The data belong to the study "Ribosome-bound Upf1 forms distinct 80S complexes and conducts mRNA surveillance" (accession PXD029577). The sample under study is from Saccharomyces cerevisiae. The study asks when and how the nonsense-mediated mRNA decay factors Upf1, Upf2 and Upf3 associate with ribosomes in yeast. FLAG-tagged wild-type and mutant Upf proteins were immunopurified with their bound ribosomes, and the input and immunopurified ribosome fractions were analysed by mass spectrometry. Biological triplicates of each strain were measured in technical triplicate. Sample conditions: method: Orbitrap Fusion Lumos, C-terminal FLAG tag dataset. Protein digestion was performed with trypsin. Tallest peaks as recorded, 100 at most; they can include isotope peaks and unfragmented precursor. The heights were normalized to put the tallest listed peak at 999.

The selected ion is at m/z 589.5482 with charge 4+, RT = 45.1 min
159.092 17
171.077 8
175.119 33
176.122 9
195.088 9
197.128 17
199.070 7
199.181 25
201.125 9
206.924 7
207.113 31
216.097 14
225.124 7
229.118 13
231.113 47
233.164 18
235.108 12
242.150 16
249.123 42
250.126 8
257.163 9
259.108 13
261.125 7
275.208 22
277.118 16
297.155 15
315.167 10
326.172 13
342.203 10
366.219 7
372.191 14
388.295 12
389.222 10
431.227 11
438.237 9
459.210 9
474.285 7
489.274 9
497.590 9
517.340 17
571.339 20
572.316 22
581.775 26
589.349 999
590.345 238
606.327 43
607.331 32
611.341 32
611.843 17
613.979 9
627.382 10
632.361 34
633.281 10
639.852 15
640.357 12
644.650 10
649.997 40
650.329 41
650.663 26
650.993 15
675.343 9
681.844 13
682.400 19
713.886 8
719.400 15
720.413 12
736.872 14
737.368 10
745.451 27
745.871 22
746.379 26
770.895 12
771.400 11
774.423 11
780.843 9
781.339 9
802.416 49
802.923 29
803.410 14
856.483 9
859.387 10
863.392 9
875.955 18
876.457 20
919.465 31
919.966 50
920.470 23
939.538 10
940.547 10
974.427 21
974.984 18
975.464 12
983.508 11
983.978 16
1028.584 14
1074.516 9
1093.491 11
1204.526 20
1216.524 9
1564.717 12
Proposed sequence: EFIQSFIERDDTELDELKK
Estimated probability: 99%
Elemental formula: C104H163N25O37; Calculated monoisotopic mass: 2354.1642 Da; Error: -0.2 ppm; Cleavages seen: 11 of 18; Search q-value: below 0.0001; Protein: Translation machinery-associated protein 16 (TMA16, Q08687); Location: 86-104; Protein's organism: Saccharomyces cerevisiae; Observed mass: 2354.164 Da
Ions assigned: [(275.21, "y2"), (388.30, "y3"), (517.34, "y4"), (632.36, "y5"), (745.45, "y6"), (745.87, "y12²⁺"), (497.59, "y12³⁺"), (802.42, "y13²⁺"), (875.96, "y14²⁺"), (919.47, "y15²⁺"), (983.51, "y16²⁺"), (277.12, "b2"), (856.48, "y7-H2O"), (736.87, "y12-H2O²⁺"), (974.98, "y16-NH3²⁺"), (259.11, "b2-H2O"), (372.19, "b3-H2O"), (975.46, "b16-H2O²⁺"), (249.12, "a2"), (389.22, "int. FIQ"), (459.21, "int. DTEL"), (250.13, "a2 iso1"), (737.37, "y12-H2O²⁺ iso1"), (746.38, "y12²⁺ iso1"), (802.92, "y13²⁺ iso1"), (876.46, "y14²⁺ iso1"), (919.97, "y15²⁺ iso1"), (920.47, "y15²⁺ iso2")]